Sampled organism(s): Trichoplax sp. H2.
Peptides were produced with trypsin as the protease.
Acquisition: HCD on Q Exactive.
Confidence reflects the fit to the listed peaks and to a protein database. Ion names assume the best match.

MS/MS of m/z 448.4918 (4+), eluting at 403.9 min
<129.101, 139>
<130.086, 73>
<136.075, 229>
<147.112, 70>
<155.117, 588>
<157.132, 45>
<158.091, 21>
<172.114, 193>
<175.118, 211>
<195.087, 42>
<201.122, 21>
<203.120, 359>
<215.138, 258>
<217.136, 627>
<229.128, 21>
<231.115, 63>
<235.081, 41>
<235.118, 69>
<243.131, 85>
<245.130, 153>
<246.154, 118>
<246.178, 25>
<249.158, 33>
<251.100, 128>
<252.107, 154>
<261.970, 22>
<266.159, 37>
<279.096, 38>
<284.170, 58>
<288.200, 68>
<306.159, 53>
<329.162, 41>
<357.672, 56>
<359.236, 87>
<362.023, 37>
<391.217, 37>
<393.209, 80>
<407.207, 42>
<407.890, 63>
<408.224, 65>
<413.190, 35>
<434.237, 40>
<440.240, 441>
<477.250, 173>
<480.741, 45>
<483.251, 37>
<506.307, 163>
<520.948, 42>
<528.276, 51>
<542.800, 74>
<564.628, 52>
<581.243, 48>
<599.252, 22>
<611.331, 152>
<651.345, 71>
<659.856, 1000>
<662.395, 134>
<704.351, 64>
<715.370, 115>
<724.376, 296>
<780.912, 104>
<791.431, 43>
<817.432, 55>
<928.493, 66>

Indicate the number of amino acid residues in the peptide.
A total of 15 residues.

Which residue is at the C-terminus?
Arginine, R.

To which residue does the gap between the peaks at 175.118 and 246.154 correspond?
The separation is 71.036, consistent with alanine (A) at residue mass 71.037.

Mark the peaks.
659.856: y11++, 217.136: int(MI-CO), 440.240: y11+++, 203.120: a2+, 724.376: y12++, 215.138: int(IE-CO), 175.118: y1+, 506.307: y4+, 245.130: int(MI), 611.331: y10++, 662.395: y6+, 246.154: y2+, 715.370: y12-H2O++, 780.912: y13++, 359.236: y3+, 243.131: int(IE), 542.800: y9++, 651.345: y11-NH3++, 235.118: int(PH), 928.493: y8+, 408.224: y10+++ iso1, 407.890: y10+++, 231.115: b2+, 564.628: y14+++, 528.276: int(PHRH), 791.431: y7+, 520.948: y13+++, 483.251: y12+++, 391.217: int(PHR), 158.091: y1-NH3+, 229.128: y2-NH3+

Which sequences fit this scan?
{"VMIEPHRHEGVFIAR": "high"}